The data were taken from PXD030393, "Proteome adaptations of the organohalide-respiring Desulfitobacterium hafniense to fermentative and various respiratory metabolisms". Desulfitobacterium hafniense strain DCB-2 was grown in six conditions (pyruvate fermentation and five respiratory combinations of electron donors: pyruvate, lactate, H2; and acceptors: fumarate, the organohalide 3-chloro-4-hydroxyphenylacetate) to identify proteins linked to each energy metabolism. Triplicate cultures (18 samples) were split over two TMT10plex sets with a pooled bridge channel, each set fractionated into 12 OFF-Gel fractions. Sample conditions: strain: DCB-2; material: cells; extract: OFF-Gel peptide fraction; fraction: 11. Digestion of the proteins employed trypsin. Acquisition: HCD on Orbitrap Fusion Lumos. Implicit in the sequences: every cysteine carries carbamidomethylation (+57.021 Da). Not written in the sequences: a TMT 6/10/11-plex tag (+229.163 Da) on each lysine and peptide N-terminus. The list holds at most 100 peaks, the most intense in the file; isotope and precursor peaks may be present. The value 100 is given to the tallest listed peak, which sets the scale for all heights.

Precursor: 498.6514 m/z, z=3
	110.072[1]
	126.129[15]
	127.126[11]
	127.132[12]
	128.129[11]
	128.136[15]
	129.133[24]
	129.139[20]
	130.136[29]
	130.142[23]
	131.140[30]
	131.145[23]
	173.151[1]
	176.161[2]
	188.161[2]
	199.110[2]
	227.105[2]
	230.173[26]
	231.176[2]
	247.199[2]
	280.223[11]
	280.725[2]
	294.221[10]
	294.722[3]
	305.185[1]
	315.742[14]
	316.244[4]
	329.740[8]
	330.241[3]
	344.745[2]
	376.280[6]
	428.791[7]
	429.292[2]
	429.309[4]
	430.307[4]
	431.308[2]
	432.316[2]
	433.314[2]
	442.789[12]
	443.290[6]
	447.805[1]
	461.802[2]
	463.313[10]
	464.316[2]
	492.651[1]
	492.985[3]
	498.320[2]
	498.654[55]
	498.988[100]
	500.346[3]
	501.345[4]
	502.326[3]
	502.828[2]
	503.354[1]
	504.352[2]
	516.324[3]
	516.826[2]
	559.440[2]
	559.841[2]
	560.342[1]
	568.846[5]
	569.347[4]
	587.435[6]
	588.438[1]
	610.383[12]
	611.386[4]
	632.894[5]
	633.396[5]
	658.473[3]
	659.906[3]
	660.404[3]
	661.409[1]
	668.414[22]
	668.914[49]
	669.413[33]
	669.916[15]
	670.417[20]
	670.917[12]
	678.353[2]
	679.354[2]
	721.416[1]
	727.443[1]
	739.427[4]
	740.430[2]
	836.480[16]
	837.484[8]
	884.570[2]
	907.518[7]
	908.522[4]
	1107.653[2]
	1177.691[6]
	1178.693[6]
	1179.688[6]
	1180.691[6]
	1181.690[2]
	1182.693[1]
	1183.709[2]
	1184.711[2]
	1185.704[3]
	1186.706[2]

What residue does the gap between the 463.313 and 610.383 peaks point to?
The interval measures 147.070 and matches phenylalanine (F), residue mass 147.068.

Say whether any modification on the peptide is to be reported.
Yes. Present: deamidation on Q4.

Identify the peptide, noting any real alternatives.
KAPQ[+0.9840]FSK
ID confidence: almost certain, 99%

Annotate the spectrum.
376.280 [y1 +K] | 463.313 [y2 +S] | 610.383 [y3 +F] | 739.427 [y4 +Q[+0.9840]] | 836.480 [y5 +P] | 907.518 [y6 +A] | 587.435 [b1 +K] | 294.221 [b1²⁺] | 658.473 [b2 +A] | 329.740 [b2²⁺] | 884.570 [b4 +PQ[+0.9840]] | 442.789 [b4²⁺] | 516.324 [b5²⁺ +F] | 559.841 [b6²⁺ +S] | 721.416 [y4-H2O] | 559.440 [a1] | 492.651 [prec-H2O³⁺] | 498.654 [prec³⁺] | 230.173 [whole tag] | 126.129 [reporter ion] | 127.126 [reporter ion] | 127.132 [reporter ion] | 128.129 [reporter ion] | 128.136 [reporter ion] | 129.133 [reporter ion] | 129.139 [reporter ion] | 130.136 [reporter ion] | 130.142 [reporter ion] | 131.140 [reporter ion] | 131.145 [reporter ion] | 231.176 [whole tag iso1] | 294.722 [b1²⁺ iso1] | 330.241 [b2²⁺ iso1] | 443.290 [b4²⁺ iso1] | 464.316 [y2 iso1] | 516.826 [b5²⁺ iso1] | 560.342 [b6²⁺ iso1] | 588.438 [b1 iso1] | 611.386 [y3 iso1] | 740.430 [y4 iso1] | 837.484 [y5 iso1] | 908.522 [y6 iso1]

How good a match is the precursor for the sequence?
The deviation from the calculated m/z of 498.6480 is +6.8 ppm.

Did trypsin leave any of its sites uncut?
1, located after K1.

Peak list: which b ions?
b1, b2, b4, b5 and b6.

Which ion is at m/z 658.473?
m/z 658.473 = b2; the first 2 residues (KA), charge 1+.